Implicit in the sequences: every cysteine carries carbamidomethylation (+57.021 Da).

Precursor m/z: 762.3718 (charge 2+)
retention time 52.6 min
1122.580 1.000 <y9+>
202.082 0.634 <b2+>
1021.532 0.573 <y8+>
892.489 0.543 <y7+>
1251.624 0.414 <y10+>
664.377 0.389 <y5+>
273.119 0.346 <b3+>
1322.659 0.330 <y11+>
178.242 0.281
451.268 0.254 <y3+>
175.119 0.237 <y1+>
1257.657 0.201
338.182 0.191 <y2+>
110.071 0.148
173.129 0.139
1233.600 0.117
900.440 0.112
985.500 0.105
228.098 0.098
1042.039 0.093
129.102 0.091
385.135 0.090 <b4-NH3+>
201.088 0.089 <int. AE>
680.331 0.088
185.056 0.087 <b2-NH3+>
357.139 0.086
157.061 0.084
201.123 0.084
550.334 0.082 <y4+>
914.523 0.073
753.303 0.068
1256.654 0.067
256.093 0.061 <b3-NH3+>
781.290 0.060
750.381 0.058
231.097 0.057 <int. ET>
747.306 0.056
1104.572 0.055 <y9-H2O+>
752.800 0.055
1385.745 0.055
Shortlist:
1. SNAETEEVNVLYR 99%
Mass error: +1.8 ppm; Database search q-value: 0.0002; Neutral mass: 1522.729 Da

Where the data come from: The sample was taken from Moorella thermoacetica ATCC 39073. Experimental condition: strain: ATCC 39073. The protein sample was treated with trypsin for digestion. Spectra from Orbitrap Fusion Lumos, fragmentation method HCD.